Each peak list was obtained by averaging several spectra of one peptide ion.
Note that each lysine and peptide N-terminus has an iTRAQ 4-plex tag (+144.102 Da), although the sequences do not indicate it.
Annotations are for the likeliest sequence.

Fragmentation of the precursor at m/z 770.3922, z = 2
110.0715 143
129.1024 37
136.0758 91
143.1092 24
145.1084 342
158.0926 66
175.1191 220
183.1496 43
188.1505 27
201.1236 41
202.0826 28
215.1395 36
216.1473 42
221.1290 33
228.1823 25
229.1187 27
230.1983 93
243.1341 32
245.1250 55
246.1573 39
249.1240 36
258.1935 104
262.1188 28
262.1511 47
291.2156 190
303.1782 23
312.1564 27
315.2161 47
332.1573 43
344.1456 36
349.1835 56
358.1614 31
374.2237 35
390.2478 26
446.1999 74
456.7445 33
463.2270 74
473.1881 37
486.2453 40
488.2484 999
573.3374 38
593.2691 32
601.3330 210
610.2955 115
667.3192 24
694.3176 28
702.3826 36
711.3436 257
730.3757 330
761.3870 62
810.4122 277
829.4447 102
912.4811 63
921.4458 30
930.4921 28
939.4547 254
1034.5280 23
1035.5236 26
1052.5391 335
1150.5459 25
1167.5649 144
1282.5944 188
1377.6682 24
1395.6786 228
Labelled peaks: 175.1191 [y1 +R], 262.1511 [y2 +S], 349.1835 [y3 +S], 463.2270 [y4 +N], 610.2955 [y5 +F], 711.3436 [y6 +T], 810.4122 [y7 +V], 939.4547 [y8 +E], 1052.5391 [y9 +L], 1167.5649 [y10 +D], 1282.5944 [y11 +D], 258.1935 [b1 +L], 488.2484 [b3 +DD], 601.3330 [b4 +L], 730.3757 [b5 +E], 829.4447 [b6 +V], 930.4921 [b7 +T], 158.0926 [y1-NH3], 245.1250 [y2-NH3], 332.1573 [y3-NH3], 446.1999 [y4-NH3], 593.2691 [y5-NH3], 694.3176 [y6-NH3], 921.4458 [y8-H2O], 1034.5280 [y9-H2O], 1150.5459 [y10-NH3], 912.4811 [b7-H2O], 230.1983 [a1], 573.3374 [a4], 702.3826 [a5], 761.3870 [p-H2O++], 201.1236 [int(VT)], 202.0826 [int(NS)], 215.1395 [int(LE-CO)], 221.1290 [int(TF-CO)], 229.1187 [int(DL)], 243.1341 [int(LE)], 249.1240 [int(TF)], 262.1188 [int(FN)], 344.1456 [int(DDL)], 358.1614 [int(DLE)], 473.1881 [int(DDLE)], 145.1084 [tag ion], 1035.5236 [y9-H2O M+1]
Potential peptides:
1. LDDLEVTFNSSR	99%
Modified residues: only the fixed ones
Molecular formula: C63[13C]3H106N17[15N]O24
Calculated monoisotopic mass: 1538.7698 Da
Backbone bonds with an ion: 11 of 11
Protein: P-type sodium-transporting ATPase4 (ATP4, A0A143ZZK9)
Residues: 607-618

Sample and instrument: Biological source: Plasmodium falciparum. Which fragmentation method? HCD.